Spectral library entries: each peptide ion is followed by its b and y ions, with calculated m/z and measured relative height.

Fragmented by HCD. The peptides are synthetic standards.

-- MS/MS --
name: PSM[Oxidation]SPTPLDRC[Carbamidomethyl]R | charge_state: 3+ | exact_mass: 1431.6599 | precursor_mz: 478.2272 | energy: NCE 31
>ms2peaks
1) 175.119 ... 20 (y1)
2) 185.092 ... 21 (b2)
3) 246.129 ... 13 (y3^2+)
4) 332.127 ... 4 (b3)
5) 335.150 ... 3 (y2)
6) 408.711 ... 12 (y6^2+)
7) 459.235 ... 3 (y7^2+)
8) 491.251 ... 18 (y3)
9) 507.761 ... 57 (y8^2+)
10) 551.277 ... 65 (y9^2+)
11) 624.795 ... 33 (y10^2+)
12) 668.311 ... 100 (y11^2+)
13) 816.414 ... 3 (y6)

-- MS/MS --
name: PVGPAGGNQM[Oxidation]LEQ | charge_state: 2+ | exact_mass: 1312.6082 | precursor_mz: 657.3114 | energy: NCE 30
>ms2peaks
1) 147.076 ... 100 (y1)
2) 197.128 ... 11 (b2)
3) 254.150 ... 8 (b3)
4) 276.119 ... 20 (y2)
5) 389.203 ... 6 (y3)
6) 422.240 ... 23 (b5)
7) 479.261 ... 9 (b6)
8) 536.283 ... 5 (b7)
9) 650.326 ... 12 (b8)
10) 664.297 ... 1 (y5)
11) 778.384 ... 35 (b9)
12) 892.383 ... 2 (y8)
13) 925.420 ... 39 (b10)
14) 1038.504 ... 20 (b11)
15) 1060.473 ... 1 (y10)
16) 1117.494 ... 1 (y11)
17) 1167.546 ... 20 (b12)

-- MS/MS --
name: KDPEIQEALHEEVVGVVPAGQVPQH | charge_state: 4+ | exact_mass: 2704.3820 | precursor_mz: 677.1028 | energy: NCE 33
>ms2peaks
1) 156.077 ... 100 (y1)
2) 244.129 ... 13 (b2)
3) 284.135 ... 3 (y2)
4) 381.188 ... 73 (y3)
5) 417.217 ... 75 (y8^2+)
6) 466.751 ... 3 (y9^2+)
7) 470.225 ... 3 (b4)
8) 480.257 ... 8 (y4)
9) 581.299 ... 5 (b10^2+)
10) 583.309 ... 5 (b5)
11) 608.315 ... 4 (y5)
12) 645.820 ... 10 (b11^2+)
13) 657.346 ... 2 (b18^3+)
14) 665.337 ... 19 (y6)
15) 710.341 ... 65 (b12^2+)
16) 736.374 ... 17 (y7)
17) 759.875 ... 49 (b13^2+)
18) 809.410 ... 16 (b14^2+)
19) 833.426 ... 63 (y8)
20) 837.920 ... 72 (b15^2+)
21) 840.410 ... 3 (b7)
22) 887.455 ... 29 (b16^2+)
23) 936.989 ... 5 (b17^2+)
24) 1024.531 ... 5 (b9)

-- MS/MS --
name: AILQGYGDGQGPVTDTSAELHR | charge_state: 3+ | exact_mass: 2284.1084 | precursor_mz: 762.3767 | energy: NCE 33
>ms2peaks
1) 175.119 ... 100 (y1)
2) 185.128 ... 99 (b2)
3) 298.213 ... 28 (b3)
4) 312.178 ... 30 (y2)
5) 407.214 ... 11 (y7^2+)
6) 425.262 ... 38 (y3)
7) 515.252 ... 23 (y9^2+)
8) 554.305 ... 32 (y4)
9) 613.312 ... 22 (y11^2+)
10) 625.342 ... 40 (y5)
11) 641.823 ... 39 (y12^2+)
12) 646.356 ... 10 (b6)
13) 703.377 ... 18 (b7)
14) 705.852 ... 14 (y13^2+)
15) 712.374 ... 64 (y6)
16) 734.363 ... 28 (y14^2+)
17) 813.421 ... 71 (y7)
18) 820.387 ... 16 (y16^2+)
19) 928.448 ... 66 (y8)
20) 930.430 ... 56 (y18^2+)
21) 1029.496 ... 99 (y9)
22) 1225.617 ... 57 (y11)
23) 1282.639 ... 67 (y12)

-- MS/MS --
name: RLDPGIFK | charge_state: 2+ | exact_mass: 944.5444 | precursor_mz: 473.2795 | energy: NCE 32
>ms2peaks
1) 147.113 ... 27 (y1)
2) 241.640 ... 1 (b4^2+)
3) 270.150 ... 1 (b5^2+)
4) 270.192 ... 2 (b2)
5) 294.181 ... 40 (y2)
6) 385.219 ... 100 (b3)
7) 407.265 ... 2 (y3)
8) 464.287 ... 3 (y4)
9) 482.272 ... 1 (b4)
10) 539.294 ... 31 (b5)
11) 561.340 ... 49 (y5)
12) 652.378 ... 55 (b6)
13) 676.366 ... 1 (y6)
14) 789.451 ... 1 (y7)
15) 799.446 ... 18 (b7)

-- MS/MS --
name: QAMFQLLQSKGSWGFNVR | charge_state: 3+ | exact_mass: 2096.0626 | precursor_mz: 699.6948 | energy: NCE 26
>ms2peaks
1) 175.119 ... 19 (y1)
2) 200.103 ... 20 (b2)
3) 331.143 ... 13 (b3)
4) 535.299 ... 9 (y4)
5) 569.294 ... 18 (y10^2+)
6) 592.320 ... 28 (y5)
7) 633.323 ... 37 (y11^2+)
8) 689.865 ... 55 (y12^2+)
9) 746.407 ... 100 (y13^2+)
10) 778.399 ... 19 (y6)
11) 810.436 ... 49 (y14^2+)
12) 832.439 ... 9 (b7)
13) 883.970 ... 52 (y15^2+)
14) 922.453 ... 30 (y8)
15) 949.491 ... 68 (y16^2+)
16) 985.009 ... 20 (y17^2+)
17) 1050.548 ... 7 (y9)
18) 1137.580 ... 16 (y10)

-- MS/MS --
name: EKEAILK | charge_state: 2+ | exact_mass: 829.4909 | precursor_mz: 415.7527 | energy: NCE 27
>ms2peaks
1) 147.113 ... 100 (y1)
2) 258.145 ... 26 (b2)
3) 260.197 ... 4 (y2)
4) 684.393 ... 11 (b6)

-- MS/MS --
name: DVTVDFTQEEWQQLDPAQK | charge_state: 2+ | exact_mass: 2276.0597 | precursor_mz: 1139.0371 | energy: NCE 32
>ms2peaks
1) 147.113 ... 2 (y1)
2) 215.103 ... 15 (b2)
3) 275.171 ... 8 (y2)
4) 316.150 ... 37 (b3)
5) 346.208 ... 6 (y3)
6) 415.219 ... 1 (b4)
7) 443.261 ... 100 (y4)
8) 530.246 ... 6 (b5)
9) 558.288 ... 18 (y5)
10) 671.372 ... 8 (y6)
11) 778.362 ... 2 (b7)
12) 799.431 ... 10 (y7)
13) 927.489 ... 7 (y8)
14) 1035.463 ... 2 (b9)
15) 1113.569 ... 11 (y9)
16) 1242.611 ... 7 (y10)
17) 1371.654 ... 7 (y11)
18) 1499.713 ... 2 (y12)
19) 1600.760 ... 5 (y13)

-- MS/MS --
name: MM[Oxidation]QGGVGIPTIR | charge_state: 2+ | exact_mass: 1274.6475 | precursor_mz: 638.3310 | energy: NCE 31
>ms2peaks
1) 175.119 ... 23 (y1)
2) 279.083 ... 43 (b2)
3) 288.203 ... 2 (y2)
4) 389.251 ... 3 (y3)
5) 407.142 ... 11 (b3)
6) 464.163 ... 5 (b4)
7) 486.303 ... 100 (y4)
8) 499.293 ... 3 (y10^2+)
9) 521.185 ... 3 (b5)
10) 572.811 ... 6 (y11^2+)
11) 599.388 ... 8 (y5)
12) 620.253 ... 4 (b6)
13) 656.409 ... 72 (y6)
14) 677.275 ... 4 (b7)
15) 755.477 ... 16 (y7)
16) 790.359 ... 4 (b8)
17) 812.499 ... 28 (y8)
18) 869.520 ... 75 (y9)
19) 997.579 ... 93 (y10)
20) 1144.614 ... 2 (y11)